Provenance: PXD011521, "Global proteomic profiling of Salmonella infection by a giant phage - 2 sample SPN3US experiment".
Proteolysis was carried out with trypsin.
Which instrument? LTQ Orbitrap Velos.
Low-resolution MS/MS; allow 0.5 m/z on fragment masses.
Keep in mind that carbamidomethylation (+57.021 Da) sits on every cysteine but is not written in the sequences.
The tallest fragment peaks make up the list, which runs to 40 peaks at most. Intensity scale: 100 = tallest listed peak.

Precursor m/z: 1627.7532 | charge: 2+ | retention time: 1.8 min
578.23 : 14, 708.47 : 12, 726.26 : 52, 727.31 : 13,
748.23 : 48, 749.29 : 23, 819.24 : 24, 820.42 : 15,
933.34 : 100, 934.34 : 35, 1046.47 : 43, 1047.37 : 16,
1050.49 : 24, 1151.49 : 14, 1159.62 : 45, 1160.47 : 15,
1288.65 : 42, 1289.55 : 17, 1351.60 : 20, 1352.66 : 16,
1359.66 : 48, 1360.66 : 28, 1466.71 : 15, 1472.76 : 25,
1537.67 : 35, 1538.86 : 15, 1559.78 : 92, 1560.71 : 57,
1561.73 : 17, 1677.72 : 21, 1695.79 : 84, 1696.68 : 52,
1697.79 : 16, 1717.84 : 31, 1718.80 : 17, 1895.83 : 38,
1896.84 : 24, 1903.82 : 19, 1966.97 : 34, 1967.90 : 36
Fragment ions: y6 = 578.23 | y8 = 748.23 | y9 = 819.24 | y10 = 933.34 | y11 = 1046.47 | y12 = 1159.62 | y13 = 1288.65 | y14 = 1359.66 | y15 = 1472.76 | y16 = 1559.78 | y18 = 1717.84 | y20 = 1903.82 | b8 = 726.26 | b11 = 1050.49 | b12 = 1151.49 | b14 = 1351.60 | b15 = 1466.71 | b16 = 1537.67 | b18 = 1695.79 | b20 = 1895.83 | b21 = 1966.97 | b8-H2O = 708.47 | b18-H2O = 1677.72 | b8 isotope = 727.31 | y8 isotope = 749.29 | y9 isotope = 820.42 | y10 isotope = 934.34 | y11 isotope = 1047.37 | y12 isotope = 1160.47 | y13 isotope = 1289.55 | b14 isotope = 1352.66 | y14 isotope = 1360.66 | b16 isotope = 1538.86 | y16 isotope = 1560.71 | b18 isotope = 1696.68 | y18 isotope = 1718.80 | b20 isotope = 1896.84 | b21 isotope = 1967.90
Sequences that fit:
#1 AAGEQPATPQVTAEDASASLAELLNAGLGGSDNE | high, 90%
Mods: none
Calculated monoisotopic mass: 3253.5222 Da
Backbone bonds with an ion: 16 of 33